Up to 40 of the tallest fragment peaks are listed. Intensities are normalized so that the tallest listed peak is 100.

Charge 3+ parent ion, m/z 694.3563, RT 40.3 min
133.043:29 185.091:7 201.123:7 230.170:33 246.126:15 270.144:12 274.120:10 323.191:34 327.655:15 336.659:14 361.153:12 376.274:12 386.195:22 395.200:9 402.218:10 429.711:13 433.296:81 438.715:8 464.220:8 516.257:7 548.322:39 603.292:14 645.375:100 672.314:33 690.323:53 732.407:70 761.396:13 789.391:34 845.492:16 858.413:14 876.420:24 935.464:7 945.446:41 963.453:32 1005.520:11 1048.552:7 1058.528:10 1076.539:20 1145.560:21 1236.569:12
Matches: {"(tmt)-GDNSSVSSLC(cam)ISPDGK(tmt)": "99%"}
Mods: a TMT 6/10/11-plex tag on the N-terminus, carbamidomethylation on C10 and a TMT 6/10/11-plex tag on K16 | Chemical formula: C80[13C]8H147N21[15N]2O32S | Monoisotopic mass: 2080.0512 Da | Error: -2.0 ppm | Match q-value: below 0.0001
Fragment annotation: 133.043 Imm-C(cam), 185.091 internal SP, 201.123 internal SL, 230.170 intact tag, 246.126 internal LC(cam)-CO, 274.120 internal LC(cam), 323.191 y4^2, 361.153 internal SLC(cam), 376.274 y1, 402.218 b2, 433.296 y2, 516.257 b3, 548.322 y3, 603.292 b4, 645.375 y4, 672.314 b5-H2O, 690.323 b5, 732.407 y5, 761.396 a6, 789.391 b6, 845.492 y6, 858.413 b7-H2O, 876.420 b7, 935.464 a8, 945.446 b8-H2O, 963.453 b8, 1005.520 y7, 1058.528 b9-H2O, 1076.539 b9, 1236.569 b10

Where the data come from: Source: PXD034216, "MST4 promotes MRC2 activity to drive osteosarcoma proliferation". Sampled organism(s): Homo sapiens. The sample: strain: SaOS-2; material: osteosarcoma cells; tmt mix: MST4 overexpression and empty vector control, three replicates each. Digest: trypsin. The spectra come from Orbitrap Fusion, and fragmentation was by HCD.